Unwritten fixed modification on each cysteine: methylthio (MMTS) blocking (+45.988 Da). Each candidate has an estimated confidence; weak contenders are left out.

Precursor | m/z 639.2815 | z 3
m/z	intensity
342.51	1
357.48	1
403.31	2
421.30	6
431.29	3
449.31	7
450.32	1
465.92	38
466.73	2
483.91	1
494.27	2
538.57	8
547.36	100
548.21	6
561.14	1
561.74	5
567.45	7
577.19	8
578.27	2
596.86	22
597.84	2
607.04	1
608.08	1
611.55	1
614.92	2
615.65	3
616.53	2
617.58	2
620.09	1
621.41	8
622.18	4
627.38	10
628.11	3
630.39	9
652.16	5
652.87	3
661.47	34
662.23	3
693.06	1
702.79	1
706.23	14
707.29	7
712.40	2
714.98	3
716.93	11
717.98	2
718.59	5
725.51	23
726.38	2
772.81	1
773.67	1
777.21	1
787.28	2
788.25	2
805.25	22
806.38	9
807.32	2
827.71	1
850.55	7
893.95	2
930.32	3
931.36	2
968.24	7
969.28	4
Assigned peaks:
* 494.27 = y4
* 930.32 = y8
* 465.92 = y8²⁺
* 547.36 = y9²⁺
* 596.86 = y10²⁺
* 661.47 = y11²⁺
* 725.51 = y12²⁺
* 850.55 = y14²⁺
* 577.19 = b5-H2O
* 706.23 = b6-H2O
* 805.25 = b7-H2O
* 806.38 = b7-H2O M+1
* 931.36 = y8 M+1
Candidates, best first:
#1 ESSYQEVYPDSHPSYK (prob. 99%)
Formula: C85H118N20O31
Precursor error: -2.4 ppm
Bond coverage: 7 of 15
Precursor neutral mass: 1914.823 Da

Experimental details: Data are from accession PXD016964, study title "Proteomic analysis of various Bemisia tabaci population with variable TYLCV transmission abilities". Sample from Bemisia tabaci. Experimental condition: material: whole adult insects; medium: cotton seedlings. Enzymatic digestion was performed using trypsin. The instrument used was LTQ Orbitrap Velos. The fragment scans are low resolution (about ±0.5 m/z).